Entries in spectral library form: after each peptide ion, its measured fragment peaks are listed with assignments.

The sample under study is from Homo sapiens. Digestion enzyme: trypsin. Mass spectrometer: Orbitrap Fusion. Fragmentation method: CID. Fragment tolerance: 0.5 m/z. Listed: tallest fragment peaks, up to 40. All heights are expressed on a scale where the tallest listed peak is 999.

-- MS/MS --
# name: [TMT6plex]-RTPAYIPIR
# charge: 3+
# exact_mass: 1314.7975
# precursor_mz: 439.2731
MZ           abundance    Ion
175.10       207          y1
193.54       80
230.23       164
314.39       89
322.81       290
328.30       103          b4++
376.35       119
385.29       375          y3
386.30       87
395.75       152
397.44       264
401.37       85
403.75       209
409.82       276          b5++
412.81       240
415.25       84           y7++
417.72       152
418.57       146
421.18       184
422.24       129
423.40       156
424.11       89
424.78       999
427.55       351
429.14       238
430.46       292
433.44       463          parent-H2O+++
452.52       125
466.44       547          b6++
470.31       96           b2-NH3
493.03       109
515.01       532          b7++
557.67       179
571.66       726          b8++
579.90       200
581.27       180
638.27       101
661.53       128          y5
672.34       104
829.29       101
Conf.: 0.99

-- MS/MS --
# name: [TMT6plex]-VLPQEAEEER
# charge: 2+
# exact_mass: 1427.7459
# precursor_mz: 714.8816
MZ           abundance    Ion
230.19       186
301.29       144          a1
304.23       193          y2
329.23       395          b1
398.59       77
433.16       93           y3
442.33       476          b2
627.33       76
633.44       286          y5
661.39       146
662.38       95
667.39       100          b4
679.39       69
683.14       268
687.58       78
688.54       77
693.55       423
696.56       63
697.29       71
698.65       67
699.49       106
701.19       61
702.78       144
706.02       291          parent-H2O++
796.53       251          b5
802.33       64
867.48       105          b6
987.50       999          y8
996.49       226          b7
1100.24      485          y9
1101.42      82           y9 iso1
1125.29      289
1126.45      90
1199.31      74
1254.36      174
1270.42      63
1271.35      225
1272.39      153
1273.35      102
1274.28      88
Conf.: 0.99